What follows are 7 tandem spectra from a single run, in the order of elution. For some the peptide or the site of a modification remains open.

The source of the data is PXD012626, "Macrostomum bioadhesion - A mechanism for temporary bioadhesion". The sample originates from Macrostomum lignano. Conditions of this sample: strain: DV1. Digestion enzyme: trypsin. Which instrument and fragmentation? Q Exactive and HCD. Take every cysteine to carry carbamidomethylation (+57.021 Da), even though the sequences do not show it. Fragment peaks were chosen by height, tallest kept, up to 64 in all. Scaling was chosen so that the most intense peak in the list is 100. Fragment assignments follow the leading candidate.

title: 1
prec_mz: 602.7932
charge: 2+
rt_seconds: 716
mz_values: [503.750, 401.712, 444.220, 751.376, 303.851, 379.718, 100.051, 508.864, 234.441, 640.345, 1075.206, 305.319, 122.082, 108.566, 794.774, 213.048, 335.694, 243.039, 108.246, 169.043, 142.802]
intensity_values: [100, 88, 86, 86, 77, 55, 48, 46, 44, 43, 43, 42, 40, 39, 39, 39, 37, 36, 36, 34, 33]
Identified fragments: none
Candidates, best first: no reliable match
Observed mass: 1203.572 Da

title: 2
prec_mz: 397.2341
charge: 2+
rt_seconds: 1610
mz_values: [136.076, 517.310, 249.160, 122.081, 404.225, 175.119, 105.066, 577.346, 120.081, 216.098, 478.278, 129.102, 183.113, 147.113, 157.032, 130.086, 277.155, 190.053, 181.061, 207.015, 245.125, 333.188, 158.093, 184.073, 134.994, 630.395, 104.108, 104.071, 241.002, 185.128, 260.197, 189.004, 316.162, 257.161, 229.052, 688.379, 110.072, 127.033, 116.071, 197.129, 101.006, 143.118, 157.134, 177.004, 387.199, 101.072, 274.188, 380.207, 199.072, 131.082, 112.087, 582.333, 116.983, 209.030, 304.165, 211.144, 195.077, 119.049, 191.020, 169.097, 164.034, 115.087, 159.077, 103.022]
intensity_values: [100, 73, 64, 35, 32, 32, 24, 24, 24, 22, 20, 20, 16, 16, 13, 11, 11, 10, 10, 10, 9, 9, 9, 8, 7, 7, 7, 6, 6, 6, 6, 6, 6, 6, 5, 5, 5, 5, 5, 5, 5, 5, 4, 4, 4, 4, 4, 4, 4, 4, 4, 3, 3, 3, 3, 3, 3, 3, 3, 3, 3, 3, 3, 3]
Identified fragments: 112.087: imm R-NH3; 131.082: AS-CO internal; 136.076: imm Y; 157.134: IA-CO internal; 158.093: y1-NH3; 159.077: AS internal; 175.119: y1; 185.128: IA internal; 245.125: y2-NH3; 249.160: a2; 277.155: b2; 316.162: y3-NH3; 333.188: y3; 387.199: y4-NH3; 404.225: y4; 517.310: y5; 630.395: y6
Candidates, best first:
1) YIIAASR: fair
2) YLLAASR: speculative
The I/L forms fit the peaks equally well.
Observed mass: 792.454 Da

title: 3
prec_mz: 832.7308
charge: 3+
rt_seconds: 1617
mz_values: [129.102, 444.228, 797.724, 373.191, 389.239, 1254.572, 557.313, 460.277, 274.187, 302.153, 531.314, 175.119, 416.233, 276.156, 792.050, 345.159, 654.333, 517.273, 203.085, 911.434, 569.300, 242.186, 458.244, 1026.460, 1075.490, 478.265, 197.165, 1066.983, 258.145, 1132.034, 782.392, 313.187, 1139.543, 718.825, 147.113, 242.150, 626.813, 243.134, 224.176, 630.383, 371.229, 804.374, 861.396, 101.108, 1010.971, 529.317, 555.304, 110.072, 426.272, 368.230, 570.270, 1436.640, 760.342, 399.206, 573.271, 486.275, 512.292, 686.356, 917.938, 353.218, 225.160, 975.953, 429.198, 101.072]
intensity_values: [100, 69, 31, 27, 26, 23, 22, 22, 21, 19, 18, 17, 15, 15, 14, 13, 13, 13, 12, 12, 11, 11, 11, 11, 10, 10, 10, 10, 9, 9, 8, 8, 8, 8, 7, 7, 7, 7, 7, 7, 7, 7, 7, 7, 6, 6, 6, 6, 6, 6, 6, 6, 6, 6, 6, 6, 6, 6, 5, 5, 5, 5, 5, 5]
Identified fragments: none
Candidates, best first: not identified
Observed mass: 2495.171 Da

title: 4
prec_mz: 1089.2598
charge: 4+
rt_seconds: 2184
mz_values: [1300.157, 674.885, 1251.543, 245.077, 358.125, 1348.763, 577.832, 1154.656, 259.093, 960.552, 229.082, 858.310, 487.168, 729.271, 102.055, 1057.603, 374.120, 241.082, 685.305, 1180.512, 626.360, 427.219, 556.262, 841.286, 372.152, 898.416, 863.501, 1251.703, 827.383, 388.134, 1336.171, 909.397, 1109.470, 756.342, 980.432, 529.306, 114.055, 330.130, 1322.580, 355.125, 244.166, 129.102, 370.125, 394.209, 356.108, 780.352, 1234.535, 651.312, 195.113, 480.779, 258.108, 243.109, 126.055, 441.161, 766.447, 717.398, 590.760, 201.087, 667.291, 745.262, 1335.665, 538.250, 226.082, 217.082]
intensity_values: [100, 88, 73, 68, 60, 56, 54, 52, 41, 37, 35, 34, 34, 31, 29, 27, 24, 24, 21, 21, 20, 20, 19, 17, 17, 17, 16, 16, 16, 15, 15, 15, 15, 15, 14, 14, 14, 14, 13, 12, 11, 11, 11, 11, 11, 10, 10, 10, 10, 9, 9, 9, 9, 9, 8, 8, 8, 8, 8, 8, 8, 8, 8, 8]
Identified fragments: none
Candidates, best first: unassigned
Observed mass: 4353.010 Da

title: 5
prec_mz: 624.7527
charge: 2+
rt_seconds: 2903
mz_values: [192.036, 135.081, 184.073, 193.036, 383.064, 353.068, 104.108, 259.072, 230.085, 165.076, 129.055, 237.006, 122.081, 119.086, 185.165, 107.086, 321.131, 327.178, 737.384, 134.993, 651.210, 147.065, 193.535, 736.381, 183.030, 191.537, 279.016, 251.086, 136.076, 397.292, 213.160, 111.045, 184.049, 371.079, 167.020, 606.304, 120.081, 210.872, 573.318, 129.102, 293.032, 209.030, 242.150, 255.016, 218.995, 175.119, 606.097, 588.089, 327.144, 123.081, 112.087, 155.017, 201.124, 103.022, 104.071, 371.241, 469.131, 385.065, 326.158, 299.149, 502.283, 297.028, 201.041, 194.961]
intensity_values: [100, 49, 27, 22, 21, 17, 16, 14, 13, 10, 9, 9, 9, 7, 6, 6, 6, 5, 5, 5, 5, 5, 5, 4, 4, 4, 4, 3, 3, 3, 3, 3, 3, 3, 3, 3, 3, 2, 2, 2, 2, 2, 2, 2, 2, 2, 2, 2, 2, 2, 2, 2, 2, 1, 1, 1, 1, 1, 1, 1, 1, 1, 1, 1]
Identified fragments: none
Candidates, best first: not identified
Observed mass: 1247.491 Da

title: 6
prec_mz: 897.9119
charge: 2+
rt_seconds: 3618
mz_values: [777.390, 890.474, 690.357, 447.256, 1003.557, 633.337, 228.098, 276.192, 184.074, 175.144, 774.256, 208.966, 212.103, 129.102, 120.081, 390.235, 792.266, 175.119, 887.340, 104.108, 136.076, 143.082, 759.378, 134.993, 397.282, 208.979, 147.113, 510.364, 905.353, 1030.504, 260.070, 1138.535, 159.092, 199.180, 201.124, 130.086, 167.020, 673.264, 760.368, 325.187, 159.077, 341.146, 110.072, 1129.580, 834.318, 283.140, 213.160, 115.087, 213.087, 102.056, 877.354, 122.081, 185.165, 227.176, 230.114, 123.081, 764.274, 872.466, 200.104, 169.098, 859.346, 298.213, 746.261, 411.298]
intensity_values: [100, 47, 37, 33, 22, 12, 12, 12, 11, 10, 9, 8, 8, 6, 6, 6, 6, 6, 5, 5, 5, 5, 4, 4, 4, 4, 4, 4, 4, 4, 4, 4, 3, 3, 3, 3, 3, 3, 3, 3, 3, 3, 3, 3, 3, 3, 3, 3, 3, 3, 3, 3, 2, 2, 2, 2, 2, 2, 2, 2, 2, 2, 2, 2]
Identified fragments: none
Candidates, best first: none found
Observed mass: 1793.809 Da

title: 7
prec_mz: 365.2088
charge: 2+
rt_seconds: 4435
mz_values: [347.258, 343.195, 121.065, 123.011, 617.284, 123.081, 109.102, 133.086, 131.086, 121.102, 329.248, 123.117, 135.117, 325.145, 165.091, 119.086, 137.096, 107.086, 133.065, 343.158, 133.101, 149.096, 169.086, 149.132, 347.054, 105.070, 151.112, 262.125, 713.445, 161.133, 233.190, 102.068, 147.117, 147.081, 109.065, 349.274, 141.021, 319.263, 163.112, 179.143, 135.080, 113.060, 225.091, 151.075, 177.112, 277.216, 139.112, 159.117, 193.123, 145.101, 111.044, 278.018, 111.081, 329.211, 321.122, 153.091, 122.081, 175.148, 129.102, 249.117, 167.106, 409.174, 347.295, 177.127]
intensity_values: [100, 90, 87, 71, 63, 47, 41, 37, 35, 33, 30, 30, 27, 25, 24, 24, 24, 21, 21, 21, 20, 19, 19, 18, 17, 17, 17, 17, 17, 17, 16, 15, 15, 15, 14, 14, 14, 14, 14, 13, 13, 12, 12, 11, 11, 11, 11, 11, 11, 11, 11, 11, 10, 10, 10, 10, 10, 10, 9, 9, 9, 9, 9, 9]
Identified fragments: none
Candidates, best first: no confident match
Observed mass: 728.403 Da